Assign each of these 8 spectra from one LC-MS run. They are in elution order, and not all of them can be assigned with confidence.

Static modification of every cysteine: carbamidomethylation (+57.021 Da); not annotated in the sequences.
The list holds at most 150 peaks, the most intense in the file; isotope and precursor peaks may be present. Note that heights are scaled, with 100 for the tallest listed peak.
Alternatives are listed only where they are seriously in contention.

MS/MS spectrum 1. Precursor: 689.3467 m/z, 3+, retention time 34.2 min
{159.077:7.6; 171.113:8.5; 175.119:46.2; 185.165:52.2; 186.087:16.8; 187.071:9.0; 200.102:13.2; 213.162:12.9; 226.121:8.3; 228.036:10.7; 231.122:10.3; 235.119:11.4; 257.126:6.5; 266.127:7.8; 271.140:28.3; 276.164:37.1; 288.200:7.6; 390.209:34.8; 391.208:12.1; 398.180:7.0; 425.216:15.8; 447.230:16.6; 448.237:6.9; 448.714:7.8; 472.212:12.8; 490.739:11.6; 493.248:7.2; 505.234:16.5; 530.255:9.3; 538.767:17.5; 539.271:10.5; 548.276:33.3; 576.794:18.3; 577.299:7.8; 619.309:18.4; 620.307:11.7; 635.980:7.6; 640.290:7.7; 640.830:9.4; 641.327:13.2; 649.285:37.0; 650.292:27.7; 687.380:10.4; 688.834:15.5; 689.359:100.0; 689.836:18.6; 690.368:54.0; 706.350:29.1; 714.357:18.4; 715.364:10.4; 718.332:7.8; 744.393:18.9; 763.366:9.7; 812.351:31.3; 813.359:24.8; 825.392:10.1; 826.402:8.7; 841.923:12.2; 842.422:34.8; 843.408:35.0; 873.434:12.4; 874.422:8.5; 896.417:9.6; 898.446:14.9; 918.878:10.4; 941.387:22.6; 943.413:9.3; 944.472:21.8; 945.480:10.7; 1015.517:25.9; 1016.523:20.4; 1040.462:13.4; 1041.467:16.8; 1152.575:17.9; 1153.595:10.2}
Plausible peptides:
#1 AAQLSEADKHAAEGGAVAVDR (confidence 0.99)
Bond coverage: 10 of 20 | From protein: Transcriptional regulator, IclR family (Rmet_4142, Q1LFR7)
Fragment matches:
ion	m/z
y1	175.119
int GGA	186.087
b3	271.140
y12++	576.794
y12++ M+1	577.299
y13++	640.830
y13++ M+1	641.327
y7	687.380
y8	744.393
y17++	841.923
y9	873.434
y18++	898.446
y10	944.472
y10 M+1	945.480
y11	1015.517
y11 M+1	1016.523
y12	1152.575

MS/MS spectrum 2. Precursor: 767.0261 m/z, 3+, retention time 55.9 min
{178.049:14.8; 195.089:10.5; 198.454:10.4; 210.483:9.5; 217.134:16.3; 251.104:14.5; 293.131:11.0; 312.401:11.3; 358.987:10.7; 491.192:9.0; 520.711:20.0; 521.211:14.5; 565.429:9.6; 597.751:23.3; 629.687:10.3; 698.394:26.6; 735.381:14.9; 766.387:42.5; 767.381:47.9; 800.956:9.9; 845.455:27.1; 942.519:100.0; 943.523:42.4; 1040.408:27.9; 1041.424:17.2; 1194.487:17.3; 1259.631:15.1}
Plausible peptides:
#1 GHASTHGYNDPGYPFGGRPVAAA (confidence 0.90)
Bond coverage: 6 of 22 | From protein: Aldo/keto oxidoreductase, NADP-binding (mocA, Q1LAP0)
Fragment matches:
ion	m/z
b2	195.089
b10++	520.711
b10++ M+1	521.211
b12++	597.751
y8	698.394
y9	845.455
y10	942.519
y10 M+1	943.523
b10	1040.408
b12	1194.487
y13	1259.631

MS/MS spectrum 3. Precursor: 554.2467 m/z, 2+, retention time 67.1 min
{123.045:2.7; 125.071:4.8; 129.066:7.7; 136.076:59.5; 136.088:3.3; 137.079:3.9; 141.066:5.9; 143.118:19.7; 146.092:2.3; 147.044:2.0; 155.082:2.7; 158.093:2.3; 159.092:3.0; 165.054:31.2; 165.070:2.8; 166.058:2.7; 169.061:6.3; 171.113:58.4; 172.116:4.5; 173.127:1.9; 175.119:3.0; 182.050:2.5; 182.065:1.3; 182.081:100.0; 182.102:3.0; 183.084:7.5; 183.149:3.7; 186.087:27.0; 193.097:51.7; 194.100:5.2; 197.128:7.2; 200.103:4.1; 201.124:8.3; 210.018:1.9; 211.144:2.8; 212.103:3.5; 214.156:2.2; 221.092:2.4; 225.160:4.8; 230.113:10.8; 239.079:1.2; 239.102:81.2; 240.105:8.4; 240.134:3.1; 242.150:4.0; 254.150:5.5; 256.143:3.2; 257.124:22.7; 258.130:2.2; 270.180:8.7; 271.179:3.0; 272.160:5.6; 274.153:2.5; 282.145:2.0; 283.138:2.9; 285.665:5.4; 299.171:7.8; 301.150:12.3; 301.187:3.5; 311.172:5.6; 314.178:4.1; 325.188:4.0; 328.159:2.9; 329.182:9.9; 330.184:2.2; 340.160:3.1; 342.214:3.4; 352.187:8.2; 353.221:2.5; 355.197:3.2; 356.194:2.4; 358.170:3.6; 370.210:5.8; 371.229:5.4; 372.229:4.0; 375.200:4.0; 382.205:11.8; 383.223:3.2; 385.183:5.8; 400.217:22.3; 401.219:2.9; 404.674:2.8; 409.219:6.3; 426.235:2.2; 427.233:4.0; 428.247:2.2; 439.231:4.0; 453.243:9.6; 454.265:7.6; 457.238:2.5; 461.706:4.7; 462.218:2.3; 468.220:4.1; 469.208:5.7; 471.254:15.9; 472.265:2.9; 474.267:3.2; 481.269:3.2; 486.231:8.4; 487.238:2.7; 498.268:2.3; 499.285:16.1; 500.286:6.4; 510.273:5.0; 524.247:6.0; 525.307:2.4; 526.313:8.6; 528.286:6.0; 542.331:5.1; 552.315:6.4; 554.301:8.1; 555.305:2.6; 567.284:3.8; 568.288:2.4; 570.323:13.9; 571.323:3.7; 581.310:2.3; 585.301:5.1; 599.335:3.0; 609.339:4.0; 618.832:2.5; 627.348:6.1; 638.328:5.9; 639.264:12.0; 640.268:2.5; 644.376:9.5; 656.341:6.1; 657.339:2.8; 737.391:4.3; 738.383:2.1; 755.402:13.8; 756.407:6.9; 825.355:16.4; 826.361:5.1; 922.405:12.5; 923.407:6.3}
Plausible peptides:
#1 ANPWDDFSR (confidence 0.90)
Bond coverage: 5 of 8 | From protein: 30S ribosomal protein S1 (rpsA, Q1LQG8)
Fragment matches:
ion	m/z
a2	158.093
imm. W	159.092
b2-NH3	169.061
y1	175.119
b2	186.087
b3	283.138
y3	409.219
y7++	461.706
y4	524.247
y6	825.355
y6 M+1	826.361
y7	922.405
y7 M+1	923.407

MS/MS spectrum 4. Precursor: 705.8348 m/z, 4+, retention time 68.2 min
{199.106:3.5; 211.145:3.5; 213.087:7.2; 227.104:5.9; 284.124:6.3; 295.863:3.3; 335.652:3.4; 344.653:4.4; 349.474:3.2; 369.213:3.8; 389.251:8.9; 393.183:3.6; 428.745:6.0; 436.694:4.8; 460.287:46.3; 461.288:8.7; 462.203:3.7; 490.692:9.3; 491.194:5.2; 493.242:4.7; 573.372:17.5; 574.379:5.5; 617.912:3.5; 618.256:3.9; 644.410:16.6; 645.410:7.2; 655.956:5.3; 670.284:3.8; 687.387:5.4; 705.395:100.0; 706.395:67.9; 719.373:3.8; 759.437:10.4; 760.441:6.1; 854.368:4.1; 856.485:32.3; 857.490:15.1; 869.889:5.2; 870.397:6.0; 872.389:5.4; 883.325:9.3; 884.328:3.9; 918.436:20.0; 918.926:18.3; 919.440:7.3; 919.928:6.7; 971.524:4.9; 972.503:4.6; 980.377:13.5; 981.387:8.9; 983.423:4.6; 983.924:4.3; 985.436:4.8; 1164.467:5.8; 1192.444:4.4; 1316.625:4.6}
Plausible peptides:
#1 LPEGM[Oxidation]KEPSPPMGHEDTDPDAIATIR (confidence 0.85)
Bond coverage: 10 of 25 | From protein: Ribosomal silencing factor RsfS (rsfS, Q1LQA9)
Fragment matches:
ion	m/z
b2	211.145
int DP	213.087
int PE	227.104
int PEG	284.124
y3	389.251
y8++	428.745
y4	460.287
y4 M+1	461.288
int EGM[Oxidation]K	462.203
b9++	493.242
y5	573.372
y5 M+1	574.379
y6	644.410
y6 M+1	645.410
y7	759.437
y7 M+1	760.441
y8	856.485
y8 M+1	857.490
y17++	918.436
y9	971.524
y12	1316.625

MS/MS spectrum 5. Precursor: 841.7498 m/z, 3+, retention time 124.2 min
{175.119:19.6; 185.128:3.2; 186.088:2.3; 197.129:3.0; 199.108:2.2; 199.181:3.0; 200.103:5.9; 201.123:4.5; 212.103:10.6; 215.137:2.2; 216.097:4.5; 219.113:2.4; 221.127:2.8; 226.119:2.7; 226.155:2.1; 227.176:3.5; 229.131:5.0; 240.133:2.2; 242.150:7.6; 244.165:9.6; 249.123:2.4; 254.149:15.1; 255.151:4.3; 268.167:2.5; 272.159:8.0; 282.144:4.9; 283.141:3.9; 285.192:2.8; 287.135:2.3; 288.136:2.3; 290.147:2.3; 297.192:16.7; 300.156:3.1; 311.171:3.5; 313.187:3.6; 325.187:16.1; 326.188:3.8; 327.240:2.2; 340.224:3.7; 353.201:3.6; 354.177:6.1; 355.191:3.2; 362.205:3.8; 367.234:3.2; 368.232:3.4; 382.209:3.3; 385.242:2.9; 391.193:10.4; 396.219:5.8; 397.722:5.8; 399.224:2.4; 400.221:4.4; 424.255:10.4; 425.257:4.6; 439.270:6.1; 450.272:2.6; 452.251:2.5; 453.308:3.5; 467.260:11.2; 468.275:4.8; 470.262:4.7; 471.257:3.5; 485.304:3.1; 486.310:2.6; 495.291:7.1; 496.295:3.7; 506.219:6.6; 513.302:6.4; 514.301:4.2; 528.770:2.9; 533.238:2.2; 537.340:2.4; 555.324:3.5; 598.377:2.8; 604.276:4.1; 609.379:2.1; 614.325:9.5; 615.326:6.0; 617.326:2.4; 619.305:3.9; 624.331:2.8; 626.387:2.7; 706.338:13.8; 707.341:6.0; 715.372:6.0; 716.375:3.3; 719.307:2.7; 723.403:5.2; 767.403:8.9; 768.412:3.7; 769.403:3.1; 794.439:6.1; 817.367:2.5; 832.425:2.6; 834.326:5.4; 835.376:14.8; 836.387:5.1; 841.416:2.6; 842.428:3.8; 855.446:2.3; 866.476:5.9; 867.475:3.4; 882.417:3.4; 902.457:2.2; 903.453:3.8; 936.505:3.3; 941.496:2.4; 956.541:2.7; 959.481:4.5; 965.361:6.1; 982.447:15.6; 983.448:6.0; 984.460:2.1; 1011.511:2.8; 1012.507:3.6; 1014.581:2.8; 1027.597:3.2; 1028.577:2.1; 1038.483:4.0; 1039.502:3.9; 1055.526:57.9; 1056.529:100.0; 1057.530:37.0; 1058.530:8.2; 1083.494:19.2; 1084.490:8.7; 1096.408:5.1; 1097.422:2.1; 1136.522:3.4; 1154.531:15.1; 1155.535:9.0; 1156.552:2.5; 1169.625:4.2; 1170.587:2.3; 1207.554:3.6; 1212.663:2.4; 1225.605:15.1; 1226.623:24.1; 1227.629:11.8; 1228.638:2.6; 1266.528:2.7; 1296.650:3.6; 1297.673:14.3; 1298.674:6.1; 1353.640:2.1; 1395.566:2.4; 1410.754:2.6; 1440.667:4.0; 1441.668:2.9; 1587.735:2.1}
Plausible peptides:
#1 AAPGGIPTTVAFSQAATFESLDTDR (confidence 0.99)
Bond coverage: 16 of 24 | From protein: Dihydroxy-acid dehydratase (ilvD, Q1LEH9)
Fragment matches:
ion	m/z
y1	175.119
int PGG	212.103
int APG	226.119
b3	240.133
int GIP	268.167
int PTT-H2O	282.144
int APGG	283.141
int SQA	287.135
y2	290.147
int PTT	300.156
int PGGI	325.187
int PGGI M+1	326.188
b5	354.177
y3	391.193
int PTTV	399.224
b6	467.260
int PTTVA	470.262
y4	506.219
y9-H2O++	533.238
y11-H2O++	604.276
int PTTVAF	617.326
y5	619.305
y6	706.338
y6 M+1	707.341
y7-H2O	817.367
y7	835.376
y7 M+1	836.387
b11	936.505
y8	982.447
y8 M+1	983.448
y8 M+2	984.460
y9	1083.494
y9 M+1	1084.490
y10-H2O	1136.522
y10	1154.531
y10 M+1	1155.535
y11-H2O	1207.554
y12	1353.640
y13	1440.667
y13 M+1	1441.668
y14	1587.735
Likely interfering peptide: ASLLAGLPGWTPVQDR/2 at m/z 840.95, with b3 272.159, b4 385.242, b6 513.302, y5 614.325, b7 626.387, y6 715.372, y9 1055.526

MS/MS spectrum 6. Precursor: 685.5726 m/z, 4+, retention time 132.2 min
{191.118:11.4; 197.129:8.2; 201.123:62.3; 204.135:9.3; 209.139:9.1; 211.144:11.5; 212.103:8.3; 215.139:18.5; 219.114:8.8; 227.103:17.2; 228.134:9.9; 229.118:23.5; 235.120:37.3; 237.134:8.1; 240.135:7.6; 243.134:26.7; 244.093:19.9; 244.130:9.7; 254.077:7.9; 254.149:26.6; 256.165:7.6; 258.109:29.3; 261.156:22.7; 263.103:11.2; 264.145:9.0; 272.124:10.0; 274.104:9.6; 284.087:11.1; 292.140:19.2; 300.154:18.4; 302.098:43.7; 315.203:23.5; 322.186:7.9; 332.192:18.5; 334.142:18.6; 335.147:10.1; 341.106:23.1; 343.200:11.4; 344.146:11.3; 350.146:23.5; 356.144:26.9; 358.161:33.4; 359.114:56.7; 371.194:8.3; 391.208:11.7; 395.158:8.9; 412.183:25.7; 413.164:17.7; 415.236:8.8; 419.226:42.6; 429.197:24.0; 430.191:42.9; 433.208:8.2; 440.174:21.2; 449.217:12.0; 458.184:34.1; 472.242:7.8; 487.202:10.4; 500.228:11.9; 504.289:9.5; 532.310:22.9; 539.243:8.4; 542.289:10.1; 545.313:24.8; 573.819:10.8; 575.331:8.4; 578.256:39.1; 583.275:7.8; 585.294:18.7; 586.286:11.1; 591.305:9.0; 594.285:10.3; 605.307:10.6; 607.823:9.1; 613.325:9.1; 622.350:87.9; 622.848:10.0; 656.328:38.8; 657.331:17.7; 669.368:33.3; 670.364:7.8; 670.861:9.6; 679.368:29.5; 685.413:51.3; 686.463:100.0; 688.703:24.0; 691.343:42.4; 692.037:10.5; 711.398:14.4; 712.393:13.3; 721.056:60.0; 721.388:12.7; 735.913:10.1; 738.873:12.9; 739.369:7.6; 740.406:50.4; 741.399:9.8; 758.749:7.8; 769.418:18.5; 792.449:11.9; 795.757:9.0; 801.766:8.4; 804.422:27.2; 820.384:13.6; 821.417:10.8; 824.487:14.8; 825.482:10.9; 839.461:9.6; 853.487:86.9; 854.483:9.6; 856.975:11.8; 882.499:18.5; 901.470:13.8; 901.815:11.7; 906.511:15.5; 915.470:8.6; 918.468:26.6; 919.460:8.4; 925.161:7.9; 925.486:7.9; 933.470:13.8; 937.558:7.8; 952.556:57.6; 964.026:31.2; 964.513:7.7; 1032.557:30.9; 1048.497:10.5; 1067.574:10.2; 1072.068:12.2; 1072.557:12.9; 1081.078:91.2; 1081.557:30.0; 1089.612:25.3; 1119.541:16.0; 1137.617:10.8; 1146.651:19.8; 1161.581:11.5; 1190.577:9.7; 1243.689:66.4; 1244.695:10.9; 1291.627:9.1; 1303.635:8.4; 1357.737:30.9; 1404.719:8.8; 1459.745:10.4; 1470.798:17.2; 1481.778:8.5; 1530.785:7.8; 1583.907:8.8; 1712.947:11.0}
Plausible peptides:
#1 KVGSPDCGTDM[Oxidation]VFDFGQLIAHICR (confidence 0.90)
Bond coverage: 7 of 23 | From protein: 2-Oxopent-4-enoate hydratase (mhpD2, Q1LSA9)
Fragment matches:
ion	m/z
b2-NH3	211.144
y4	585.294
y10++	607.823
y5	656.328
y5 M+1	657.331
y12++	738.873
y12++ M+1	739.369
y6	769.418
y7	882.499
y9	1067.574

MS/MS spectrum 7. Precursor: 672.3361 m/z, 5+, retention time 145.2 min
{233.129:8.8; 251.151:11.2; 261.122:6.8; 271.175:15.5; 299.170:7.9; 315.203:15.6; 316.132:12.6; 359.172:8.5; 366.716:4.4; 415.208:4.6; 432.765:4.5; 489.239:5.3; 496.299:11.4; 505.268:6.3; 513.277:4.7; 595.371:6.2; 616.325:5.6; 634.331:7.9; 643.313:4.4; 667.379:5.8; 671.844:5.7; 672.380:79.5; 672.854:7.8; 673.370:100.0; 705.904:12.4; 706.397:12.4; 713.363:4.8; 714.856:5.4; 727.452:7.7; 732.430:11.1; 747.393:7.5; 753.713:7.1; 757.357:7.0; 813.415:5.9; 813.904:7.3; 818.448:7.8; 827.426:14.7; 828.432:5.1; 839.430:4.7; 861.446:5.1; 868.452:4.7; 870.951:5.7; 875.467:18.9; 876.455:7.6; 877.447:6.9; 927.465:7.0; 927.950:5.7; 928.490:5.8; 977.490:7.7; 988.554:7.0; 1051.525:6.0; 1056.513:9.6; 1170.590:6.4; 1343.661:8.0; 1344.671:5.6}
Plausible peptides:
#1 AAGVPAM[Oxidation]VSQTAGTFVCNHVFYGLMHVLAHR (confidence 0.60)
Fragment matches:
ion	m/z
b4	299.170
y6++	366.716
y4	496.299
y5	595.371
b8	713.363
y6	732.430
y15++	927.465
Likely interfering peptide: AKAEQALNVTLGAIMDAVAK/3 at m/z 672.04, with b3 271.175, y8 818.448, y9 875.467, y10 988.554

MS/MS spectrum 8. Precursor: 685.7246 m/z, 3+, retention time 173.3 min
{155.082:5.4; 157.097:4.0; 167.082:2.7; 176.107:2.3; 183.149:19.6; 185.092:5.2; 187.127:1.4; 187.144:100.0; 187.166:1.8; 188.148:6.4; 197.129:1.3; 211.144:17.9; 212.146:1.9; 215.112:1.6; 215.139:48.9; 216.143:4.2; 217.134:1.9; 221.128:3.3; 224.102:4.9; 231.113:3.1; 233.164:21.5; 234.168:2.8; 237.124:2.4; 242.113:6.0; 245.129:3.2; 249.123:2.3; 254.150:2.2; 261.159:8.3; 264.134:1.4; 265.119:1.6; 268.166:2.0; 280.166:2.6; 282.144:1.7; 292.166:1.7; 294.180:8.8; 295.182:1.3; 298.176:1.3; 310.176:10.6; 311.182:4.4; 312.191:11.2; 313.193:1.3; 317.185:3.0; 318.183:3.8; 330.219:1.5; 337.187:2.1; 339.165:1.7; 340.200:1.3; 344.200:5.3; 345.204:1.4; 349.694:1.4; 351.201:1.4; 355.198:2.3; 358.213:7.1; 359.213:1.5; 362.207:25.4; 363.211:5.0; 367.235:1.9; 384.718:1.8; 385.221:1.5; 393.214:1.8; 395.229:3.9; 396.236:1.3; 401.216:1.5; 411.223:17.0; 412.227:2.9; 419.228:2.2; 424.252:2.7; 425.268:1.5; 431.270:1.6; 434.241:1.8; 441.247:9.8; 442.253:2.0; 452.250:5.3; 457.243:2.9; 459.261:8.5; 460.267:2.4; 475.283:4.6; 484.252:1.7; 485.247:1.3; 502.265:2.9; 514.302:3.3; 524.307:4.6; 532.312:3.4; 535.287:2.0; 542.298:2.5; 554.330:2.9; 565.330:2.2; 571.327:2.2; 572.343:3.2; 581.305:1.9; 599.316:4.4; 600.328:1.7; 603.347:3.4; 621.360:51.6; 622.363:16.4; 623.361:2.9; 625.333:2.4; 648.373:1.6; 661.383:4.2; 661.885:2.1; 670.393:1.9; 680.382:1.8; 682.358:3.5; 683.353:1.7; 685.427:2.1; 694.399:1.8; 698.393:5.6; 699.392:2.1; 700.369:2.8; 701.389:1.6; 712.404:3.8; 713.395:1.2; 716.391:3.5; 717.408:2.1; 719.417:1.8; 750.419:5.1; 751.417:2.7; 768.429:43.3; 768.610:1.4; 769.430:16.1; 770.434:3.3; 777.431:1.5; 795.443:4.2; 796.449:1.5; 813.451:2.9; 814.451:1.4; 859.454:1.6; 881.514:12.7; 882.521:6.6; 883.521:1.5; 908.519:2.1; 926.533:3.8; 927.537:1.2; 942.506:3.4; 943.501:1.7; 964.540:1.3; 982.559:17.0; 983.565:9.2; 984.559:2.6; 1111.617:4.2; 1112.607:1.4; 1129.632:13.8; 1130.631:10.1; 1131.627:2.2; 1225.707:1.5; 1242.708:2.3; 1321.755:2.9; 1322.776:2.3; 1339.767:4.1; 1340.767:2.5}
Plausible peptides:
#1 TIFIGPSPLFTIFPLTYK (confidence 0.99)
Bond coverage: 13 of 17 | From protein: Extra-cytoplasmic Solute Receptor (bug, Q1LMH8)
Fragment matches:
ion	m/z
int GP	155.082
int PS-CO	157.097
int PS-H2O	167.082
int PL-CO	183.149
int PS	185.092
a2	187.144
a2 M+1	188.148
b2-H2O	197.129
int PL	211.144
int PL M+1	212.146
b2	215.139
b2 M+1	216.143
int FP-CO	217.134
int FT-CO	221.128
int GPS-H2O	224.102
int FT-H2O	231.113
int IF-CO	233.164
int IF-CO M+1	234.168
int TY-CO	237.124
int GPS	242.113
int FP	245.129
int FT	249.123
int IF	261.159
int PSP-H2O	264.134
int TY	265.119
int IGP	268.166
int SPL-H2O	280.166
int PSP	282.144
y2-H2O	292.166
int PLT-H2O	294.180
int PLT-H2O M+1	295.182
int SPL	298.176
y2	310.176
y2 M+1	311.182
int PLT	312.191
int PLT M+1	313.193
int FIG	318.183
int GPSP	339.165
b3-H2O	344.200
b3-H2O M+1	345.204
int IGPS	355.198
int PLF	358.213
int PLF M+1	359.213
b3	362.207
b3 M+1	363.211
y6++	384.718
y6++ M+1	385.221
y3-H2O	393.214
int PSPL	395.229
y3	411.223
y3 M+1	412.227
int PLFT	459.261
int PLFT M+1	460.267
b5-H2O	514.302
y4	524.307
b5	532.312
int PSPLF	542.298
int PLFTI	572.343
y5-H2O	603.347
y5	621.360
y5 M+1	622.363
y5 M+2	623.361
y11-H2O++	661.383
y11-H2O++ M+1	661.885
y11++	670.393
b7-H2O	698.393
b7-H2O M+1	699.392
b7	716.391
int PLFTIF	719.417
y6-H2O	750.419
y6-H2O M+1	751.417
y6	768.429
y6 M+1	769.430
y6 M+2	770.434
b8-H2O	795.443
b8-H2O M+1	796.449
b8	813.451
b8 M+1	814.451
y7	881.514
y7 M+1	882.521
y7 M+2	883.521
b9-H2O	908.519
b9	926.533
b9 M+1	927.537
y8	982.559
y8 M+1	983.565
y9-H2O	1111.617
y9	1129.632
y9 M+1	1130.631
y9 M+2	1131.627
y10	1242.708
y11-H2O	1321.755
y11	1339.767
y11 M+1	1340.767

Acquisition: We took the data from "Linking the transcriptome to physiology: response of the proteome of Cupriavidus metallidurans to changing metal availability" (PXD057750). Sample source (organism): Cupriavidus metallidurans CH34. The sample: medium: Tris-buffered mineral salt medium with sodium gluconate. The enzyme used for digestion was trypsin. Instrument: Orbitrap Exploris 480 (fragmentation by HCD).